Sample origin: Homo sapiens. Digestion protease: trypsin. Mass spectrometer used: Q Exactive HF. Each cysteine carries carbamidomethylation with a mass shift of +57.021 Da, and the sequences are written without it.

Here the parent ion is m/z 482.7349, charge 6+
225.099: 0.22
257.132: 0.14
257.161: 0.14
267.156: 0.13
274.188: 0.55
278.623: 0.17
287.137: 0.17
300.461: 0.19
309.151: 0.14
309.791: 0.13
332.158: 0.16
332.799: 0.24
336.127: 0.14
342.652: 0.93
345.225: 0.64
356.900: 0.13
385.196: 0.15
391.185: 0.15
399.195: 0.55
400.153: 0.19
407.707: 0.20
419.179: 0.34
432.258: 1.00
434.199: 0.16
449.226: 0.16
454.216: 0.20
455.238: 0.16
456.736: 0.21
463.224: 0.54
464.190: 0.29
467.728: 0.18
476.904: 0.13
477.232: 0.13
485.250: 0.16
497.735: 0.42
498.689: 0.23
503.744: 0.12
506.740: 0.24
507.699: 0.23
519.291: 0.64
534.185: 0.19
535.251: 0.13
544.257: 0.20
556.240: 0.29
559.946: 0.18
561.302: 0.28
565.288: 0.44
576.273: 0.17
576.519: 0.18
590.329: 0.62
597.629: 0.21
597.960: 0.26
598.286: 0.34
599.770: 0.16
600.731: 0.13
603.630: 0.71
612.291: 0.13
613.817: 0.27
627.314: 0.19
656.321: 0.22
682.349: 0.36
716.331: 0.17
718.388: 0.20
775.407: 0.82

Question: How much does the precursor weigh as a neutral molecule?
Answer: With 1.00728 as the proton mass, (m/z − 1.00728) × 6 = 2890.366 Da.

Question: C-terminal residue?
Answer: R, that is, arginine.

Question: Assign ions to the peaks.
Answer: 274.188 (y2) | 345.225 (y3) | 432.258 (y4) | 519.291 (y5) | 590.329 (y6) | 718.388 (y7) | 775.407 (y8) | 456.736 (y9^2+) | 485.250 (y10^2+) | 613.817 (y13^2+) | 682.349 (y14^2+) | 455.238 (y14^3+) | 565.288 (y17^3+) | 603.630 (y18^3+) | 627.314 (y19^3+) | 656.321 (y20^3+) | 419.179 (b4) | 556.240 (b5) | 278.623 (b5^2+) | 342.652 (b6^2+) | 399.195 (b7^2+) | 463.224 (b8^2+) | 309.151 (b8^3+) | 506.740 (b9^2+) | 599.770 (b11^2+) | 257.161 (y2-NH3) | 561.302 (y12-H2O^2+) | 454.216 (b8-H2O^2+) | 497.735 (b9-H2O^2+) | 391.185 (a4) | 225.099 (int SH) | 287.137 (int QSA)

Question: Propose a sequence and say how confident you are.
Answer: HGSHHQLQSADSSRHSGIGHGQASSAVR [almost certain]

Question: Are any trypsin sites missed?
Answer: Missed sites: 1, after R14.

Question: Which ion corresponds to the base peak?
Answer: It is y4 at m/z 432.258: the last 4 residues (SAVR), charge 1+.

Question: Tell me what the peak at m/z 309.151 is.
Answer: Peak at m/z 309.151, assigned b8^3+: the first 8 residues (HGSHHQLQ), charge 3+.